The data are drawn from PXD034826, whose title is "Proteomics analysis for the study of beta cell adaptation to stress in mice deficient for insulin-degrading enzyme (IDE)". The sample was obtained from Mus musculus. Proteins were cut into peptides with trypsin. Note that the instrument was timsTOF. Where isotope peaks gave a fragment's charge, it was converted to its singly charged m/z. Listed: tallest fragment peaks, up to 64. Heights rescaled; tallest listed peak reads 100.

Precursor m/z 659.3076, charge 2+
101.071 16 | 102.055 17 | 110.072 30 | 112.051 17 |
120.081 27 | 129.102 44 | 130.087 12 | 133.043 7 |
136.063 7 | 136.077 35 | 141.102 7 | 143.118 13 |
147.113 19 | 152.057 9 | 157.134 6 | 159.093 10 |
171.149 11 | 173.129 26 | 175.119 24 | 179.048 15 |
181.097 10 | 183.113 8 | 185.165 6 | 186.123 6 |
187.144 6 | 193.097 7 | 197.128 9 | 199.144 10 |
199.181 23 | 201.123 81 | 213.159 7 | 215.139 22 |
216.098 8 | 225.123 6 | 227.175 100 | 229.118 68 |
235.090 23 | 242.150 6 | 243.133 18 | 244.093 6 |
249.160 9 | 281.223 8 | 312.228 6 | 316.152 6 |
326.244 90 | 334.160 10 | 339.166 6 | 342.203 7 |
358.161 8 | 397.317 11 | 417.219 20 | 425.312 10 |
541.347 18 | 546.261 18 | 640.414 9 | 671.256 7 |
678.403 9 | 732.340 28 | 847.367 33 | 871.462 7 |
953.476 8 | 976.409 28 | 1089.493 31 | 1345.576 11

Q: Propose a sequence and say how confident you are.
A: VELEDWEGNAR
Estimated probability: 0.99

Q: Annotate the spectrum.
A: 201.123: a2+, 229.118: b2+, 847.367: y7+, 1089.493: y9+, 976.409: y8+, 732.340: y6+, 175.119: y1+, 417.219: y4+, 546.261: y5+, 102.055: imm. E, 159.093: imm. W, 358.161: y6-NH3++, 342.203: b3+

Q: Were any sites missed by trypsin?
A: It has none.

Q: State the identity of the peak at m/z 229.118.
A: The peak at m/z 229.118 is assigned to b2+, which represents the first 2 residues (VE), charge 1+.

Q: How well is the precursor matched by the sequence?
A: We calculate m/z 659.3071, so the error is +0.7 ppm.